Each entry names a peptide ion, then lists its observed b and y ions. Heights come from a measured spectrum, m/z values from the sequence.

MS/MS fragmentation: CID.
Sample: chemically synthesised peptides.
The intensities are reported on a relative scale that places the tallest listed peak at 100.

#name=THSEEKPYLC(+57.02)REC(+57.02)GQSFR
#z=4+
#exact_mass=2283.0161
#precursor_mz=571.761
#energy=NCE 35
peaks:
175.119  1 <y1>
205.113  1 <y3^2>
228.098  1 <b4^2>
239.114  11 <b2>
269.143  1 <y4^2>
292.619  1 <b5^2>
322.187  1 <y2>
324.819  1 <b8^3>
326.146  1 <b3>
356.667  1 <b6^2>
377.669  1 <y6^2>
400.506  1 <y9^3>
405.193  1 <b7^2>
409.219  1 <y3>
438.201  2 <y10^3>
442.190  1 <y7^2>
455.188  3 <b4>
467.891  1 <b11^3>
486.725  1 <b8^2>
492.555  1 <y11^3>
524.906  47 <y12^3>
537.278  2 <y4>
543.267  3 <b9^2>
564.249  3 <b13^3>
567.605  1 <y13^3>
583.256  1 <b14^3>
584.231  4 <b5>
594.299  1 <y5>
600.256  6 <y9^2>
610.619  7 <y14^3>
625.942  1 <b15^3>
653.633  10 <y15^3>
654.953  2 <b16^3>
656.798  13 <y10^2>
682.644  100 <y16^3>
701.333  1 <b11^2>
703.975  1 <b17^3>
712.326  5 <b6>
728.330  2 <y17^3>
738.330  10 <y11^2>
754.330  1 <y6>
786.856  46 <y12^2>
809.379  1 <b7>
845.869  1 <b13^2>
883.373  1 <y7>
938.409  1 <b15^2>
981.925  1 <b16^2>
1039.474  1 <y8>
1085.526  1 <b9>

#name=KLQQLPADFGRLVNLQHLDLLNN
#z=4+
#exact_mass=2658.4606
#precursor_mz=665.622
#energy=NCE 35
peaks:
185.626  1 <b3^2>
242.186  4 <b2>
247.104  100 <y2>
306.197  6 <b5^2>
354.724  9 <b6^2>
360.188  20 <y3>
370.245  4 <b3>
390.242  5 <b7^2>
447.756  10 <b8^2>
456.598  25 <b12^3>
473.272  12 <y4>
489.621  5 <b13^3>
498.303  19 <b4>
521.290  10 <b9^2>
521.298  10 <y13^3>
527.635  5 <b14^3>
540.296  3 <y9^2>
540.306  3 <y14^3>
565.330  8 <b15^3>
589.328  8 <y15^3>
611.388  46 <b5>
627.671  9 <y16^3>
627.851  9 <b11^2>
646.852  9 <y11^2>
651.350  17 <y17^3>
653.702  43 <b17^3>
683.701  4 <y18^3>
684.393  23 <b12^2>
701.383  3 <y6>
703.394  3 <y12^2>
708.440  1 <b6>
721.395  3 <y19^3>
733.928  10 <b13^2>
779.477  10 <b7>
781.444  3 <y13^2>
790.949  51 <b14^2>
809.955  4 <y14^2>
843.143  26 <b22^3>
847.491  21 <b15^2>
883.489  8 <y15^2>
894.504  42 <b8>
911.520  27 <b16^2>
941.003  6 <y16^2>
966.500  2 <y8>
976.521  3 <y17^2>
980.050  5 <b17^2>
1025.047  3 <y18^2>
1036.592  3 <b18^2>
1041.573  1 <b9>
1079.584  1 <y9>
1081.589  1 <y19^2>
1094.105  4 <b19^2>
1150.647  13 <b20^2>
1193.627  1 <y10>
1207.189  1 <b21^2>
1405.780  1 <y12>

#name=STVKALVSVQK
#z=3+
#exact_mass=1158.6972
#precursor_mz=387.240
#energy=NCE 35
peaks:
147.113  3 <y1>
189.087  18 <b2>
208.629  1 <b4^2>
231.140  27 <y4^2>
244.147  2 <b5^2>
275.171  6 <y2>
280.674  20 <y5^2>
288.155  2 <b3>
300.689  7 <b6^2>
350.224  38 <b7^2>
372.734  3 <y7^2>
374.240  13 <y3>
393.740  1 <b8^2>
416.250  1 <b4>
436.782  10 <y8^2>
443.274  4 <b9^2>
461.272  99 <y4>
486.316  100 <y9^2>
487.287  12 <b5>
507.303  3 <b10^2>
536.840  8 <y10^2>
560.340  16 <y5>
600.372  42 <b6>
673.424  1 <y6>
699.440  11 <b7>
744.461  1 <y7>
786.472  1 <b8>
872.556  1 <y8>

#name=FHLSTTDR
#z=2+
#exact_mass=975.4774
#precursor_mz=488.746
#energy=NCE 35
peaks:
175.119  5 <y1>
243.129  1 <b4^2>
246.624  1 <y4^2>
285.135  75 <b2>
290.140  1 <y5^2>
290.146  1 <y2>
344.177  1 <b6^2>
346.682  1 <y6^2>
391.194  2 <y3>
398.219  33 <b3>
401.690  1 <b7^2>
415.212  33 <y7^2>
492.241  1 <y4>
579.273  50 <y5>
586.298  1 <b5>
687.346  1 <b6>
692.357  100 <y6>
802.373  5 <b7>
829.416  1 <y7>

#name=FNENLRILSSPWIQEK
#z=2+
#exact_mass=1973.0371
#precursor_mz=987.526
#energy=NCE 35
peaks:
276.155  1 <y2>
391.161  1 <b3>
404.214  13 <y3>
505.204  3 <b4>
517.298  21 <y4>
587.814  1 <b10^2>
618.288  5 <b5>
636.341  3 <b11^2>
703.377  6 <y5>
729.380  7 <b12^2>
735.427  3 <y12^2>
774.389  25 <b6>
785.922  10 <b13^2>
792.449  37 <y13^2>
800.430  91 <y6>
849.952  4 <b14^2>
856.970  17 <y14^2>
887.462  49 <y7>
887.473  49 <b7>
913.992  8 <y15^2>
914.473  18 <b15^2>
974.494  35 <y8>
1000.557  56 <b8>
1087.578  51 <y9>
1087.589  51 <b9>
1174.621  100 <b10>
1200.662  14 <y10>
1271.674  2 <b11>
1356.763  8 <y11>
1457.754  29 <b12>
1469.848  5 <y12>
1570.838  67 <b13>
1583.890  1 <y13>
1698.896  22 <b14>
1712.933  2 <y14>
1827.939  10 <b15>